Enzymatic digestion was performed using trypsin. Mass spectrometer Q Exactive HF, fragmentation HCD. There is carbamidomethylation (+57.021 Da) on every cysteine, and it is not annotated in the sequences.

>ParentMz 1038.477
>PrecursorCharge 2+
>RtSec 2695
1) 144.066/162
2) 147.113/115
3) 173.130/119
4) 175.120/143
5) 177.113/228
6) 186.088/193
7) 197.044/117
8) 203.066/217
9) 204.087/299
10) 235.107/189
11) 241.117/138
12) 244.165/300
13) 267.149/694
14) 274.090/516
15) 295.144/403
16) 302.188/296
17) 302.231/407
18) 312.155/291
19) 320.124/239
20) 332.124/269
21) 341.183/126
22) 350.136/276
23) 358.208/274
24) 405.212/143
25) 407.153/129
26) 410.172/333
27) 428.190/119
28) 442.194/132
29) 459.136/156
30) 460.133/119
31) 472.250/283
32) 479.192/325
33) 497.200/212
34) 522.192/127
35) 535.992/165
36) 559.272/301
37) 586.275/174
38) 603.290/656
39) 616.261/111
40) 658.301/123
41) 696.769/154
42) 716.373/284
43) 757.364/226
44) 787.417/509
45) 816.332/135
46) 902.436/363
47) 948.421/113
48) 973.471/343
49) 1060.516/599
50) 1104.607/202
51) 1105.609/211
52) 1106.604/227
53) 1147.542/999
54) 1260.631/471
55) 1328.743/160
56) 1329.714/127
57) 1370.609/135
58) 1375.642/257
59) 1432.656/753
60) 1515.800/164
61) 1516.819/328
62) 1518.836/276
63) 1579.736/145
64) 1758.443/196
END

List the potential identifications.
1. FFDSFGDLSSADAIMNNPK [99%]

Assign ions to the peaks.
147.113 y1; 203.066 DS internal; 235.107 SF internal; 244.165 y2; 267.149 a2; 295.144 b2; 320.124 FGD internal; 332.124 FDS-H2O internal; 341.183 y3-NH3; 350.136 FDS internal; 358.208 y3; 407.153 DSFG internal; 410.172 b3; 472.250 y4; 479.192 b4-H2O; 497.200 b4; 586.275 y5-NH3; 603.290 y5; 716.373 y6; 787.417 y7; 816.332 b7; 902.436 y8; 973.471 y9; 1060.516 y10; 1147.542 y11; 1260.631 y12; 1375.642 y13; 1432.656 y14; 1579.736 y15

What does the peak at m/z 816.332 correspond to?
The peak at m/z 816.332 is b7: the first 7 residues (FFDSFGD), charge 1+.

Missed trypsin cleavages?
The peptide contains none.

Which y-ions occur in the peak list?
y1, y2, y3, y4, y5, y6, y7, y8, y9, y10, y11, y12, y13, y14 and y15.

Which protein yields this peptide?
Hemoglobin subunit beta (HBB, P68011, Ursus maritimus), residues 41 to 59 (shared; other genes: 2).